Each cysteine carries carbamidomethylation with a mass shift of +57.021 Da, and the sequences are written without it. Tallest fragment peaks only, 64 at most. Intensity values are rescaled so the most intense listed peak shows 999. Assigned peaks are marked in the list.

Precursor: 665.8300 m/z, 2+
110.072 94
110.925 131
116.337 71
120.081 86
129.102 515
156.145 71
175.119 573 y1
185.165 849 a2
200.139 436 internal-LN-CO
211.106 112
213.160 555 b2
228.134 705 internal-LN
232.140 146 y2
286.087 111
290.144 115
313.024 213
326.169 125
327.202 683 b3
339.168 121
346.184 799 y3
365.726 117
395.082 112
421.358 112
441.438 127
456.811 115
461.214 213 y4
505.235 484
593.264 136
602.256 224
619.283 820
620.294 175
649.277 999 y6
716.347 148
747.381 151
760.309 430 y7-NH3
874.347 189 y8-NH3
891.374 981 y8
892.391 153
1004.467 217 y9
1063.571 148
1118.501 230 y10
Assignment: VLNLNQGMDNGR
Match confidence: 99%
PTMs: none
Formula: C53H91N19O19S
Mass error: -0.4 ppm
Share of listed intensity explained: 63%
Bonds covered: 8 of 11
Protein's organism: Homo sapiens

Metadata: The biological source of the sample is Homo sapiens. Precursors were fragmented using HCD.